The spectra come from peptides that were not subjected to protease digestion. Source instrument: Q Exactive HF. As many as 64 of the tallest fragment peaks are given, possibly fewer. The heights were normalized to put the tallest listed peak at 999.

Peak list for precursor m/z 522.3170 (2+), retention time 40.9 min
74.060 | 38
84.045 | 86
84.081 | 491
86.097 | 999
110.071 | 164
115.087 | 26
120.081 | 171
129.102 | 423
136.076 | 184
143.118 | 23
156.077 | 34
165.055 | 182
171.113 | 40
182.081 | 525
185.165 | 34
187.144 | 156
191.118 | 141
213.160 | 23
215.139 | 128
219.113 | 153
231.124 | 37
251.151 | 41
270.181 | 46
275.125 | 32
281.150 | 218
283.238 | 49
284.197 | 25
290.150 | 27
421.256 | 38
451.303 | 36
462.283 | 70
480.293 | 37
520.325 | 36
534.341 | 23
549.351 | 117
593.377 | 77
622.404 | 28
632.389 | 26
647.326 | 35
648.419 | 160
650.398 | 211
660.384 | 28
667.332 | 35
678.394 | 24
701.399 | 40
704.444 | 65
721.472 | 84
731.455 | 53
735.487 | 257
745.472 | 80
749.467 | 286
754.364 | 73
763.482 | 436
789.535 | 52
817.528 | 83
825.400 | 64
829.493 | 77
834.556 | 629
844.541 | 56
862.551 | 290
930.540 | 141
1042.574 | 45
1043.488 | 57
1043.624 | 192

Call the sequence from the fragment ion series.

The precursor appears at m/z 522.3170 with charge 2+; its neutral mass is 1042.619 Da.

From the C-terminus, the y series, with water plus one proton (19.018) as its origin:
y1 182.081: +163.063 = Y
y2 281.150: +99.069 = V
y(n) 701.399: +420.249 = a stretch that the mass alone does not identify
y(n) 829.493: +128.094 = K
y(n) 930.540: +101.047 = T
From the final y ion to the full peptide (MH+): 113.09 = L/I

b ladder, read from the N-terminal end, beginning with a proton (1.007):
b2 215.139: +214.132 = possibly L/I + T
b4 480.293: +265.154 = possibly H + K
b5 593.377: +113.084 = L/I
b6 650.398: +57.021 = G
b7 763.482: +113.084 = L/I
b8 862.551: +99.069 = V
Delta mass, final b ion to full peptide (MH+ minus water): 163.07 = Y

Given the precursor mass, the b ion at 480.293 and the y ion at 701.399 break bonds that are 137.06 apart: H

The peptide that matches is ITKHIGLVY, with a calculated mass of 1042.618 Da. These steps cannot tell L from I.

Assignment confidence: confident, 99%
Peak labels:
imm(L/I)	86.097
a8	834.556
y1	182.081
imm(K-NH3)	84.081
b7	763.482
b8	862.551
a7	735.487
y2	281.150
b6	650.398
p	1043.624
imm(Y)	136.076
imm(H)	110.071
a2	187.144
y8	930.540
b2	215.139
b7-H2O	745.472
y7	829.493
b5	593.377
b4-H2O	462.283
b8-H2O	844.541
internal-GLV	270.181
internal-HI	251.151
internal-IG	171.113
y6	701.399
internal-HIGL	421.256
imm(T)	74.060
b4	480.293
internal-LV-CO	185.165
a6	622.404
b6-H2O	632.389
internal-IGL	284.197
internal-LV	213.160
internal-IG-CO	143.118